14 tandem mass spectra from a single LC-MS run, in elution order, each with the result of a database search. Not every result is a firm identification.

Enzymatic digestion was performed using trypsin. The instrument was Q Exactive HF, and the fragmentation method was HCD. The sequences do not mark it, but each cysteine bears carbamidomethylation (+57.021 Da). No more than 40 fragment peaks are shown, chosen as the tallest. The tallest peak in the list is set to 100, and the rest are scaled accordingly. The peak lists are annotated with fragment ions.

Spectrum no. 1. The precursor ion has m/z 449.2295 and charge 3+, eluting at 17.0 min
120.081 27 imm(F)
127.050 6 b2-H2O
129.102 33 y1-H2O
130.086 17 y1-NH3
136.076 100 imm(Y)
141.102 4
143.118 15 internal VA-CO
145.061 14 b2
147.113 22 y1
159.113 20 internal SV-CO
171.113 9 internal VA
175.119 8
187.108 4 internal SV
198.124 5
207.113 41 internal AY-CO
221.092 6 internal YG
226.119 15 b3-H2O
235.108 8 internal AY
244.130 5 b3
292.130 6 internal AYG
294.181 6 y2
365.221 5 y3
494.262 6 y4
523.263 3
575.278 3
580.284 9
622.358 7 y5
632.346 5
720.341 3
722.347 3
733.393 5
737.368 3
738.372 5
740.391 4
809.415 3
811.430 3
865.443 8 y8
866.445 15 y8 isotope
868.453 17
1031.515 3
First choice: GSVAYGADKEAFK at M+3 (prob. 99%)
Monoisotopic mass: 1341.6565 Da

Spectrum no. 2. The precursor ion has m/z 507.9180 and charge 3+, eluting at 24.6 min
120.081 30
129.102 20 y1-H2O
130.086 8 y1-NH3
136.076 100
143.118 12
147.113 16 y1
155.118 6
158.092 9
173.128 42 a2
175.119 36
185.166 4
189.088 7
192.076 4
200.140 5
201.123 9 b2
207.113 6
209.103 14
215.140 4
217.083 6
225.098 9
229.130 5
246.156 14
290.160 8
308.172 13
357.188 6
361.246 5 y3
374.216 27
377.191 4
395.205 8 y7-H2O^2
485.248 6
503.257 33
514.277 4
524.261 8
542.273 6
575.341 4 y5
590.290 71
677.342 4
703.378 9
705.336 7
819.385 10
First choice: TVAHMGDTMVDTLK at M+3 (prob. 80%)

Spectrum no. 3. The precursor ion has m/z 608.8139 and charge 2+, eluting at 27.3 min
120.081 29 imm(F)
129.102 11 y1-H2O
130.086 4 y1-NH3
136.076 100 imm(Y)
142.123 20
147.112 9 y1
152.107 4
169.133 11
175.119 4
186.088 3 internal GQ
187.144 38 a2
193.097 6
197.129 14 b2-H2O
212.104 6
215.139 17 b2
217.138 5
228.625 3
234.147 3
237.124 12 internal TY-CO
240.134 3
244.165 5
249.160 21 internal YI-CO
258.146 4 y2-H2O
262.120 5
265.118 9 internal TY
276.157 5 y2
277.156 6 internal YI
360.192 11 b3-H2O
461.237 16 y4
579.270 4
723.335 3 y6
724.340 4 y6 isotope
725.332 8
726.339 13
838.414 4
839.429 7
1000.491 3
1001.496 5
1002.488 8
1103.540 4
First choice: ITYIFDGQEK at M+3 (prob. 99%)
Monoisotopic mass: 1212.6027 Da

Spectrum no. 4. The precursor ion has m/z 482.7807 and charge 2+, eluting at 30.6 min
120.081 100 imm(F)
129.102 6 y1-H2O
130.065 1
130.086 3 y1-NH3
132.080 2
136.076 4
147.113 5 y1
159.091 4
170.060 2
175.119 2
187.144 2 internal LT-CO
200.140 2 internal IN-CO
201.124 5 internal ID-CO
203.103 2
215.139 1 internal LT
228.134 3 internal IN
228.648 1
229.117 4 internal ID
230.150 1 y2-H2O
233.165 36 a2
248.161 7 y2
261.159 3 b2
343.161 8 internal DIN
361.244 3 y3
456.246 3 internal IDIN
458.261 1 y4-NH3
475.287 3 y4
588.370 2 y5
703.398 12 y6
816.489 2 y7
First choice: FIDINLTK at M+1 (prob. 99%)
Monoisotopic mass: 962.5437 Da

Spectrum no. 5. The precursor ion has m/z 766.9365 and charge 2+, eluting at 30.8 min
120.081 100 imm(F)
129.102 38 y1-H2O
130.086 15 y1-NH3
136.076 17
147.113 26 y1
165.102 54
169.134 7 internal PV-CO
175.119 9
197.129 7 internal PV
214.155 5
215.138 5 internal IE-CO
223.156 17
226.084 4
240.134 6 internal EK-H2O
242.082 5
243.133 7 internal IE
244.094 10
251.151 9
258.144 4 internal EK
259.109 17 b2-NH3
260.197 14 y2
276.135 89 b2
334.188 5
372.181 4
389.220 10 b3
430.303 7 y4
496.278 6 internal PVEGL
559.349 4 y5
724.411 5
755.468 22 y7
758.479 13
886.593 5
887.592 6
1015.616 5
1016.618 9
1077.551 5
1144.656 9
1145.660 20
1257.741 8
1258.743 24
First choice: FQIEEKPVEGLLK at M+3 (prob. 99%)
Monoisotopic mass: 1528.8501 Da

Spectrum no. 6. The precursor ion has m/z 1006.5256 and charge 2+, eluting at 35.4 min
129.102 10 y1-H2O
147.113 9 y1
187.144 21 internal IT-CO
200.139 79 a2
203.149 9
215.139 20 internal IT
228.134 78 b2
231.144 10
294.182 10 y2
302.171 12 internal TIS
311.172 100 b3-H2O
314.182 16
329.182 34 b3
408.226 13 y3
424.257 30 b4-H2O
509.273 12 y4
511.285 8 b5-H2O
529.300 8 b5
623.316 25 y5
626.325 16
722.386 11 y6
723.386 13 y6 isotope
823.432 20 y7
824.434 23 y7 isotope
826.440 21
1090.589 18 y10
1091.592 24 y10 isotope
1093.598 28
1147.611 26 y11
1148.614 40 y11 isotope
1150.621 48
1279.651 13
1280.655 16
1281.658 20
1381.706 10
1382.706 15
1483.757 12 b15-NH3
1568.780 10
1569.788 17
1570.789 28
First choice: NITISTTMGPAVTVNTNFK at M+3 (prob. 99%)
Monoisotopic mass: 2008.0299 Da

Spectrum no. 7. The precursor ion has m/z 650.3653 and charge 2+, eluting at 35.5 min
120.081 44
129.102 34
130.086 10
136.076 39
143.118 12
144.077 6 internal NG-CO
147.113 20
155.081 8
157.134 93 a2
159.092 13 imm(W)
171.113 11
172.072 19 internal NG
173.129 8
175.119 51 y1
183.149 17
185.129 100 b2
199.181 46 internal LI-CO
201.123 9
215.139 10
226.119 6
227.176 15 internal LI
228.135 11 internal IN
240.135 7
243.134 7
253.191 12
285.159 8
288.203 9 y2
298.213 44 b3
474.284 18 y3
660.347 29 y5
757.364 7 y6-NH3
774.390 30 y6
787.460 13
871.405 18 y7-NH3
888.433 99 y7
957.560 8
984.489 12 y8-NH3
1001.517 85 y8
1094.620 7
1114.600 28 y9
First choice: ALIINNGEWLR at M+1 (prob. 99%)
Monoisotopic mass: 1297.7143 Da

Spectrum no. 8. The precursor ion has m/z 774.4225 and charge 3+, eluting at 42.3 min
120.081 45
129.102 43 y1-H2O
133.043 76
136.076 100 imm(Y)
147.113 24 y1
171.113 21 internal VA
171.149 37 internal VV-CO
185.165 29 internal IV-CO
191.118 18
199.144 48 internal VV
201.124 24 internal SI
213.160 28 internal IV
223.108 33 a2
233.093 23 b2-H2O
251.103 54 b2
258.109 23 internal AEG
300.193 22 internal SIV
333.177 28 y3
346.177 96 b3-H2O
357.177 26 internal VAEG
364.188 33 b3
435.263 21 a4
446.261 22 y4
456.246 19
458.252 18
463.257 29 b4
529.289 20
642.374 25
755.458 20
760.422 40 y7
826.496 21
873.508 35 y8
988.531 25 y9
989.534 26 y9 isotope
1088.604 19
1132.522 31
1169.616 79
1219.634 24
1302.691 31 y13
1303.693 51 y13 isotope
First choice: YSIVVVAEGVGSAVDIGKEIGEK at M+2 (prob. 90%)
Monoisotopic mass: 2318.2369 Da

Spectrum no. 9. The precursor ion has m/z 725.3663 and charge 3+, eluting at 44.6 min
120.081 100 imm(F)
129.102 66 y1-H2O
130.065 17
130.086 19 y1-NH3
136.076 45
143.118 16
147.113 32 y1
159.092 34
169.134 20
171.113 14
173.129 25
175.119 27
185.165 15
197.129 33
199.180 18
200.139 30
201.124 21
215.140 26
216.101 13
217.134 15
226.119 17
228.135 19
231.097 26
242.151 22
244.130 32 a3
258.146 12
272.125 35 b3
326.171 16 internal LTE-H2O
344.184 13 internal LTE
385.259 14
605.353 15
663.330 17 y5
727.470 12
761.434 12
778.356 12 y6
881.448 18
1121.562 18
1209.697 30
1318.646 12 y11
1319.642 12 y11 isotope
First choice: N(deam)GVLTELQAQELVDHFTMK (prob. 85%)
Monoisotopic mass: 2173.0725 Da

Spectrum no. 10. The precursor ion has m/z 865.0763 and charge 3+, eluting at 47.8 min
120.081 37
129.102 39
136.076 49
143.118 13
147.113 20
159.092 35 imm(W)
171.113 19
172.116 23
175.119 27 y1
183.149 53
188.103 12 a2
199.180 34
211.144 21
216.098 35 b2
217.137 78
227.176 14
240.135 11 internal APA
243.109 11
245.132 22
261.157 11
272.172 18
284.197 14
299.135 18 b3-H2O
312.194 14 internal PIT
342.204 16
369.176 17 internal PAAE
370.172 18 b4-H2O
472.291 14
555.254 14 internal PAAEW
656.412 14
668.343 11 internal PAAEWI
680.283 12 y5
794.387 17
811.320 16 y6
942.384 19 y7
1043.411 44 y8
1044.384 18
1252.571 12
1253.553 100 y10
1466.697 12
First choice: NTTAPAAEWIAGGVPITMMMNMER at M+1 (prob. 90%)
Monoisotopic mass: 2591.2005 Da

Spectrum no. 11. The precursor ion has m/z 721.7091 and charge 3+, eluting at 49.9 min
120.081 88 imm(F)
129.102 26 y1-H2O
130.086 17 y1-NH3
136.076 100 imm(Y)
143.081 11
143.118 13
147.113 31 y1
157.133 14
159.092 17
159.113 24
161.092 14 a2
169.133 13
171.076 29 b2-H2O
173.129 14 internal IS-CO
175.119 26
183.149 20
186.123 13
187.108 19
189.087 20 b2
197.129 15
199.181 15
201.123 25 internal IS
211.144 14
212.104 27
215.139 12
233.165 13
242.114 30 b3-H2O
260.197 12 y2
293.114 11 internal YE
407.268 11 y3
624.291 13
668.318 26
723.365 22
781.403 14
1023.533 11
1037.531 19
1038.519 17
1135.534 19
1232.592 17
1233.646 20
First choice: STAISLFYELSENDLAFIK at M+2 (prob. 85%)
Monoisotopic mass: 2160.0991 Da

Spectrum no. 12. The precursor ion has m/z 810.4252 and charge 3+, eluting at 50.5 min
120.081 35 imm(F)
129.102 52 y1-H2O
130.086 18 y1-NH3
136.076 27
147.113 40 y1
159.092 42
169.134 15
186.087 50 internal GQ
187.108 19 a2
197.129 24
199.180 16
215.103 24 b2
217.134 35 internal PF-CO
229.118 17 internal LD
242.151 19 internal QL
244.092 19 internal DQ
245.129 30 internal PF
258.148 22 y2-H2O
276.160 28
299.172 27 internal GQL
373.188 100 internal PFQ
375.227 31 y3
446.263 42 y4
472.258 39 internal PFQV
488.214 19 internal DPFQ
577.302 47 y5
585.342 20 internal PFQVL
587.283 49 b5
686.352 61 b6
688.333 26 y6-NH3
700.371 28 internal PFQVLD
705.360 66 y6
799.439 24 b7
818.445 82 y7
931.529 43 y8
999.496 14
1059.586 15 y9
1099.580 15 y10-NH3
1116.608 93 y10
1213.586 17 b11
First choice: VDPFQVLDQNGVGQLIQMAVEK at M+1 (prob. 98%)
Monoisotopic mass: 2427.2468 Da

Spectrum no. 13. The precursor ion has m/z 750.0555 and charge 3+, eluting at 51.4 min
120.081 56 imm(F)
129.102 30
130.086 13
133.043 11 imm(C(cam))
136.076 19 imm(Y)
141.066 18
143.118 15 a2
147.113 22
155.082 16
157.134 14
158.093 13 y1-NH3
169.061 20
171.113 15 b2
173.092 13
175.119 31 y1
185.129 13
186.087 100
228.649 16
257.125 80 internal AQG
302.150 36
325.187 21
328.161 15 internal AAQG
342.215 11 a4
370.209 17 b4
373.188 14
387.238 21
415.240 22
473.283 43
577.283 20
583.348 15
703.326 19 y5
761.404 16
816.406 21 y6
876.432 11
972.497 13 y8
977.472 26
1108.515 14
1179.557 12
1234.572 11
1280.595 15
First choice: VAAQGFVVGAITCGVLYSMFR at M+2 (prob. 90%)
Monoisotopic mass: 2245.1388 Da

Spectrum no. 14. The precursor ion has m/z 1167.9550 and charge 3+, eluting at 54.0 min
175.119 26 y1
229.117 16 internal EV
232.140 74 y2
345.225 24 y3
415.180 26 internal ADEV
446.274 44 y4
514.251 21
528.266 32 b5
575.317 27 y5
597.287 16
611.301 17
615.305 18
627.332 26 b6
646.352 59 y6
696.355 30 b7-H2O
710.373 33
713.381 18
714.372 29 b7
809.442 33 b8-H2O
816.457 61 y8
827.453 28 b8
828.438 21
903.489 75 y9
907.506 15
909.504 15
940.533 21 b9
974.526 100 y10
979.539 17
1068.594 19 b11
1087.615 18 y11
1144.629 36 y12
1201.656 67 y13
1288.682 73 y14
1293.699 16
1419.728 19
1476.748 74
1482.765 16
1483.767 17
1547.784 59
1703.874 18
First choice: IADEVVSIIAGLAATEVEGVAGM(ox)SGGIASGIAETLGR at M+1 (prob. 90%)
Monoisotopic mass: 3499.8080 Da